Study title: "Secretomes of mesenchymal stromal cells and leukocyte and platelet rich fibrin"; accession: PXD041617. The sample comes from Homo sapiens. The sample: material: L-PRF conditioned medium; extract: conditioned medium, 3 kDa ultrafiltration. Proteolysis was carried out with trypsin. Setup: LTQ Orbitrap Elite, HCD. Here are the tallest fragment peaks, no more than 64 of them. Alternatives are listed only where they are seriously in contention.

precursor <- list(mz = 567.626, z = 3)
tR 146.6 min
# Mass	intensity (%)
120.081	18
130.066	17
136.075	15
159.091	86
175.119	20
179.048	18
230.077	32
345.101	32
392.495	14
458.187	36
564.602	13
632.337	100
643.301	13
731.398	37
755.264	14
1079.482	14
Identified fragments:
- y1, 175.119
- y5, 632.337
- y6, 731.398
- b2, 230.077
- b3, 345.101
- b4, 458.187
- imm(W), 159.091
ID: NDDIIVNWVNETLR
Confidence: highly likely, 90%
Modified residues: none | Molecular formula: C74H117N21O25 | Matched intensity: 72% | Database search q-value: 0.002 | Source protein: Plastin-2 (LCP1, P13796) | Species: Homo sapiens | Observed mass: 1699.856 Da | Peptide ends: one end was not made by the enzyme | Order not shown by the fragments: N1-D2, I5-W8, N10-L13